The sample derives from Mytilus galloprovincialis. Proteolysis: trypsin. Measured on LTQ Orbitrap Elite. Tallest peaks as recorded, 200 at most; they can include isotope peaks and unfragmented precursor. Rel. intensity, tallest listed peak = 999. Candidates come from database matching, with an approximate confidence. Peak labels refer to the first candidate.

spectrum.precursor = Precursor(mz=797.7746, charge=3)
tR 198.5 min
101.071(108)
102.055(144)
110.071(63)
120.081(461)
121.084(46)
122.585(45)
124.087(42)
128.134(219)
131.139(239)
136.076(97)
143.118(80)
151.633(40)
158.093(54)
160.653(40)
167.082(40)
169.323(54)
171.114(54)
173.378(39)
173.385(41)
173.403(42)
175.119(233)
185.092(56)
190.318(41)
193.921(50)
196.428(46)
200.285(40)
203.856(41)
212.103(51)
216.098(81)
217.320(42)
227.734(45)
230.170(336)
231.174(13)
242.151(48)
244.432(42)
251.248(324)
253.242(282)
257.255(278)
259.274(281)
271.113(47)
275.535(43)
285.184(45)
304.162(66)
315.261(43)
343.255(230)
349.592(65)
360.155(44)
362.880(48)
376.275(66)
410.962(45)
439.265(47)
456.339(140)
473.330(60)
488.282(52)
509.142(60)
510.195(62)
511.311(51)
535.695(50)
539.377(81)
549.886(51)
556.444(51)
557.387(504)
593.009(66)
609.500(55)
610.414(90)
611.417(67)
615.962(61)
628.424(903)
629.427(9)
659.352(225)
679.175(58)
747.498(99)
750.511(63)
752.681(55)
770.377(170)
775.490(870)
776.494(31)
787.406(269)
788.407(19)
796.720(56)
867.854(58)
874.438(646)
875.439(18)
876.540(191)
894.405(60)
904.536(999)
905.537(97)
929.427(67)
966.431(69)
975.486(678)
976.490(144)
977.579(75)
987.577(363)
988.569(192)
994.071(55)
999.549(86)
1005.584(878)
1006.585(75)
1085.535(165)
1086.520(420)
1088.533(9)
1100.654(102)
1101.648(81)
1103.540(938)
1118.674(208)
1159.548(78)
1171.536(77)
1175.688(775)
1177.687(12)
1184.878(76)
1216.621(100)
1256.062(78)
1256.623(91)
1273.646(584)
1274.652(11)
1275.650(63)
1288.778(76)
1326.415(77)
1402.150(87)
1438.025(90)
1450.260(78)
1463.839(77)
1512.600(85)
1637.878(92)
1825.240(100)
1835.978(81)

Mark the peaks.
175.119: y1 +R; 304.162: y2 +E; 488.282: y4 +AI; 659.352: y6 +GN; 787.406: y7 +Q; 874.438: y8 +S; 975.486: y9 +T; 1103.540: y10 +Q; 1216.621: y11 +I; 1273.646: y12 +G; 343.255: b1 +(tmt)-L; 456.339: b2 +L; 557.387: b3 +T; 628.424: b4 +A; 775.490: b5 +F; 904.536: b6 +E; 1005.584: b7 +T; 1118.674: b8 +L; 1175.688: b9 +G; 1288.778: b10 +I; 158.093: y1-NH3; 770.377: y7-NH3; 1085.535: y10-H2O; 1086.520: y10-NH3; 1256.623: y12-NH3; 539.377: b3-H2O; 610.414: b4-H2O; 987.577: b7-H2O; 1100.654: b8-H2O; 315.261: a1; 747.498: a5; 876.540: a6; 143.118: internal-LG-CO; 171.114: internal-LG; 216.098: internal-SQ; 242.151: internal-IQ; 101.071: Imm-Q; 102.055: Imm-E; 120.081: Imm-F; 230.170: whole tag; 128.134: tag reporter; 131.139: tag reporter; 121.084: Imm-F iso1; 231.174: whole tag iso1; 611.417: b4-H2O iso1; 629.427: b4 iso1; 776.494: b5 iso1; 788.407: y7 iso1; 875.439: y8 iso1; 905.537: b6 iso1; 976.490: y9 iso1; 1006.585: b7 iso1; 1101.648: b8-H2O iso1; 1274.652: y12 iso1

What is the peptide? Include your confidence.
{"(tmt)-LLTAFETLGIQTSQGNAIER": "almost certain"}

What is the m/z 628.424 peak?
The signal at m/z 628.424 is annotated b4: the first 4 residues (LLTA), charge 1+.

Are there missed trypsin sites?
Zero missed sites.

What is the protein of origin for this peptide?
Cilia- and flagella-associated protein 251 (MGAL_10B054401, A0A8B6G643), residues 1005 to 1024.